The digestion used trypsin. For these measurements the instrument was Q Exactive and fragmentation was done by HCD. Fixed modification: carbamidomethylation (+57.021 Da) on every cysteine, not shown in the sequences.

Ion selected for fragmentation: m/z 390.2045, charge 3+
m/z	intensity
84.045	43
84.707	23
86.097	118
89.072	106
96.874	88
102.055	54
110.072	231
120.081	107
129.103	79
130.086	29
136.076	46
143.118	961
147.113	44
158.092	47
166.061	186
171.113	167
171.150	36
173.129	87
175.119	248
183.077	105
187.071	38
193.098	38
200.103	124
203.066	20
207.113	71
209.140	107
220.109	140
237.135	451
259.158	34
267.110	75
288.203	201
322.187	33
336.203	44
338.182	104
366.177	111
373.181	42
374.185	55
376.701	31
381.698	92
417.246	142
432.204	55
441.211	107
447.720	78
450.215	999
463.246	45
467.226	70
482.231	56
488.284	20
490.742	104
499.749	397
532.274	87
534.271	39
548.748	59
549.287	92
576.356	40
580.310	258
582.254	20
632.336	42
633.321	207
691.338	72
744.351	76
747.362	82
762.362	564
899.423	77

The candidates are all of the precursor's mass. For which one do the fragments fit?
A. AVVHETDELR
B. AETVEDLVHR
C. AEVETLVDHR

Option A. Looking at matched b and y ions, we get 11 for A, 2 for B and 2 for C.

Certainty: very strong, 99%
Fragment annotation:
450.215 y7^2
143.118 a2
762.362 y6
237.135 int. VH
499.749 y8^2
175.119 y1
110.072 H immonium
633.321 y5
288.203 y2
171.113 b2
417.246 y3
86.097 L/I immonium
366.177 int. VHE
209.140 int. VH-CO
490.742 y8-H2O^2
549.287 y9^2
532.274 y4
899.423 y7
744.351 y6-H2O
267.110 int. HE
467.226 int. VHET
102.055 E immonium
158.092 y1-NH3
336.203 int. VVH
84.045 E-H2O immonium